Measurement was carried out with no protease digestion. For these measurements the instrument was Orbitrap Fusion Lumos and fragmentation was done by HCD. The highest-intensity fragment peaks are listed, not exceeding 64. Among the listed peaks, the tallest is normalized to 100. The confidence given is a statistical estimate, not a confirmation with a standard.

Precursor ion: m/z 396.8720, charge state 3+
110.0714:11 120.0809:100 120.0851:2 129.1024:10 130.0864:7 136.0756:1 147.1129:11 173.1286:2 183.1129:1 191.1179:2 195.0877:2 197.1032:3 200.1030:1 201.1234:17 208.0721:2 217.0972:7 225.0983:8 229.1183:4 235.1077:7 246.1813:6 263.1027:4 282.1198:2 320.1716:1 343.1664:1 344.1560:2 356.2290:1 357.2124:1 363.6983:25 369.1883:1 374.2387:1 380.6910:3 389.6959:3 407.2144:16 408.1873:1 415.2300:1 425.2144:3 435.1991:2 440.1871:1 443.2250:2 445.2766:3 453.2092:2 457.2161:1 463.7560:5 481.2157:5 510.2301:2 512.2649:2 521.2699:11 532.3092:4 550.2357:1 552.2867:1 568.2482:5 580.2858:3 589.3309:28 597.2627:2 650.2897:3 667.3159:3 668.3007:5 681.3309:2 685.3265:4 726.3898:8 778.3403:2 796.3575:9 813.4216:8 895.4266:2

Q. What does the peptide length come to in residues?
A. Residue count: 11.

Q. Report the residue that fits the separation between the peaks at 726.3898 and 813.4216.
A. The gap equals 87.0318 and corresponds to serine (S), which has a residue mass of 87.0320.

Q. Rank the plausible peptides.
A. FDLSHGSAQVK 99%

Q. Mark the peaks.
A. 110.0714: imm. H; 120.0809: imm. F; 129.1024: y1-H2O; 130.0864: y1-NH3; 147.1129: y1; 173.1286: LS-CO internal; 183.1129: LS-H2O internal; 195.0877: HG internal; 197.1032: SH-CO internal; 200.1030: AQ internal; 201.1234: LS internal; 225.0983: SH internal; 229.1183: DL internal; 235.1077: a2; 246.1813: y2; 263.1027: b2; 282.1198: SHG internal; 344.1560: GSAQ internal; 356.2290: y3-H2O; 357.2124: y3-NH3; 363.6983: y7(2+); 374.2387: y3; 407.2144: y8(2+); 408.1873: b8(2+); 445.2766: y4; 453.2092: DLSH internal; 463.7560: y9(2+); 512.2649: y10-H2O(2+); 521.2699: y10(2+); 532.3092: y5; 589.3309: y6; 726.3898: y7; 813.4216: y8

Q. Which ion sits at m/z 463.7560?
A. It is y9(2+) at m/z 463.7560: the last 9 residues (LSHGSAQVK), charge 2+.

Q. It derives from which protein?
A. Hemoglobin subunit alpha (HBA1, P69905), residues 47 to 57 (not unique: other genes encoding it, 1).

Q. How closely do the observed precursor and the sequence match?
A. Calc. m/z 396.8718, error +0.6 ppm.

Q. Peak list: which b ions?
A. b2 and b8.